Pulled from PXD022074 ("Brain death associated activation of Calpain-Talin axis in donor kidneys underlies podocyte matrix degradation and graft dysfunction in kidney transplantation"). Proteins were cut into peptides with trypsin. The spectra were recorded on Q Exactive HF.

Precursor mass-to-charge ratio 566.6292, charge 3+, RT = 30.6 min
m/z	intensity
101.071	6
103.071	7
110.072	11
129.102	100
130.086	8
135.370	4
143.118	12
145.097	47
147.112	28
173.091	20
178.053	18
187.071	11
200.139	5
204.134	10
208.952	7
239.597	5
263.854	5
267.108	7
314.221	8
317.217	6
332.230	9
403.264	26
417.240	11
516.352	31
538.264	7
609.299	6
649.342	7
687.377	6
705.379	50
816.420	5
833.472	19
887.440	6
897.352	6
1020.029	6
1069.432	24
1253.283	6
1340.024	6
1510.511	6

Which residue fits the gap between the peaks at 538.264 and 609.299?
The gap comes to 71.035. The residue that fits is alanine (A), residue mass 71.037.

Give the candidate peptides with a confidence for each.
1. TAVEHATDEDILAKGK, 0.99

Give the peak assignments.
110.072 [H immonium], 129.102 [y1-H2O], 130.086 [y1-NH3], 145.097 [a2], 147.112 [y1], 173.091 [b2], 200.139 [internal AK], 204.134 [y2], 267.108 [internal EH], 314.221 [y3-H2O], 332.230 [y3], 403.264 [y4], 516.352 [y5], 538.264 [b5], 609.299 [b6], 649.342 [y12^2+], 1069.432 [b10]

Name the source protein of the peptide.
Isoform 2 of Lipopolysaccharide-responsive and beige-like anchor protein (LRBA, P50851-2), residues 2011 to 2026.

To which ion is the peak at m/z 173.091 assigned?
The ion b2 accounts for m/z 173.091: the first 2 residues (TA), charge 1+.